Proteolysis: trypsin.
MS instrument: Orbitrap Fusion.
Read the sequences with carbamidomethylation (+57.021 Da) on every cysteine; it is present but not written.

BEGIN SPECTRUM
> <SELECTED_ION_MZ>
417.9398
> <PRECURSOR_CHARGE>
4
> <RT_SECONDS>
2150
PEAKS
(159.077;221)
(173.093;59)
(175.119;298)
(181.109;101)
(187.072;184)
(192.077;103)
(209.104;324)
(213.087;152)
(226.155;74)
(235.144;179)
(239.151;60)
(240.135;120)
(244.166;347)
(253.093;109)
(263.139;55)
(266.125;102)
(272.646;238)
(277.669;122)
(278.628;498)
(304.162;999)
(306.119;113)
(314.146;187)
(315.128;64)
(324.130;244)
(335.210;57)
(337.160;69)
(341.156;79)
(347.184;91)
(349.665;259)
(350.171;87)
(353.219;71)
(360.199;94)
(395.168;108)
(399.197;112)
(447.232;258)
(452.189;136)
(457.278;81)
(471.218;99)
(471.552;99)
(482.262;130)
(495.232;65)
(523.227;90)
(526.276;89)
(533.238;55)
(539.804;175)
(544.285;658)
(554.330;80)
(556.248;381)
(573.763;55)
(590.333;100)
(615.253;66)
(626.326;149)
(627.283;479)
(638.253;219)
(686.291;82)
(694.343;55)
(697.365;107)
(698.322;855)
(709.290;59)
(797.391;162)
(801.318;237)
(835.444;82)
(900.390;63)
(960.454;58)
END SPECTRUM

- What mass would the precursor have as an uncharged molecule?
  1667.730 Da = 4 × (m/z − 1.00728).

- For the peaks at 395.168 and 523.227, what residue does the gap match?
  The two peaks differ by 128.059; this matches glutamine (Q), residue mass 128.059.

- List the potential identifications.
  {"ADAHQGEYVAAHDER": "near certain, 99%"}

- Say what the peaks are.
  159.077 a2, 175.119 y1, 181.109 AH-CO internal, 187.072 b2, 209.104 AH internal, 235.144 YV-CO internal, 253.093 HD internal, 263.139 YV internal, 266.125 HQ internal, 278.628 y4(2+), 304.162 y2, 314.146 y5(2+), 315.128 QGE internal, 324.130 DAH internal, 337.160 AHQ internal, 349.665 y6(2+), 395.168 b4, 399.197 y7(2+), 452.189 DAHQ internal, 471.218 y12(3+), 471.552 y12(3+) M+1, 495.232 a5, 523.227 b5, 533.238 y14(3+), 556.248 y4, 573.763 y10(2+), 627.283 y5, 698.322 y6, 709.290 b7, 797.391 y7, 960.454 y8

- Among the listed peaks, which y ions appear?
  y1, y2, y4, y5, y6, y7, y8, y10, y12 and y14.

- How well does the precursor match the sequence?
  Using the theoretical m/z of 417.9395, one obtains an error of +0.8 ppm.

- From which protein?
  Metallopeptidase, family M24 (SPO2857, Q5LPJ1, Ruegeria pomeroyi), residues 38 to 52.

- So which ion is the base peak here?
  Assignment for m/z 304.162: y2, i.e. the last 2 residues (ER), charge 1+.